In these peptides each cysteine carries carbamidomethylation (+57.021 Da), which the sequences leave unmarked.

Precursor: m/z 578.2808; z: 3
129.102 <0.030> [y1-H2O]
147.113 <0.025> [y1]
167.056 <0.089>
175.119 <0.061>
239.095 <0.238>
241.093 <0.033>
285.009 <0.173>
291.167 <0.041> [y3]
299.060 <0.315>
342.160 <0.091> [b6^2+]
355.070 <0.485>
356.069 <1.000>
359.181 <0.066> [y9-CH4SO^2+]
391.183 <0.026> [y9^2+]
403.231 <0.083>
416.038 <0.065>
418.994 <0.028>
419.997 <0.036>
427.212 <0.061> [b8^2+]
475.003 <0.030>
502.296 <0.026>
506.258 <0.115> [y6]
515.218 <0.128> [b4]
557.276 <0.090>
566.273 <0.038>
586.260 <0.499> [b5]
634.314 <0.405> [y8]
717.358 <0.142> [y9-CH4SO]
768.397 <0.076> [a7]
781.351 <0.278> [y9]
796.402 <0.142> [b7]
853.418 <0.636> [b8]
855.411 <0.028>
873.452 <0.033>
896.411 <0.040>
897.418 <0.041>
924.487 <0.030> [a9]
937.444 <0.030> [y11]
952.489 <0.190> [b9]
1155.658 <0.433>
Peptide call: RQDDAPLGVM[Oxidation]GAGSAGSK
Estimated confidence: confident, 99%
Modified residues: oxidation on M10; Chemical formula: C69H117N23O27S; Cleavages seen: 10 of 17; Protein's organism: Trichoplusia ni; Residues whose order the peaks leave open: R1-D4, G11-A12, G13-A15, G16-S17

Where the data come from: Species listed for the study: Spodoptera frugiperda and Trichoplusia ni. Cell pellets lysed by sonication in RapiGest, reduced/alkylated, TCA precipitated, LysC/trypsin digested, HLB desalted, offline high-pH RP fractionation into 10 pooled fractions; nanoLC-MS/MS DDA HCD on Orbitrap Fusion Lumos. Conditions of this sample: strain: High Five; material: cells; extract: tryptic peptides, high pH reversed-phase prefractionated; method: MaxQuant Andromeda peak list, HCD FTMS. The protein sample was treated with trypsin for digestion. Fragment m/z values are singly charged equivalents where a charge could be assigned, and as recorded otherwise.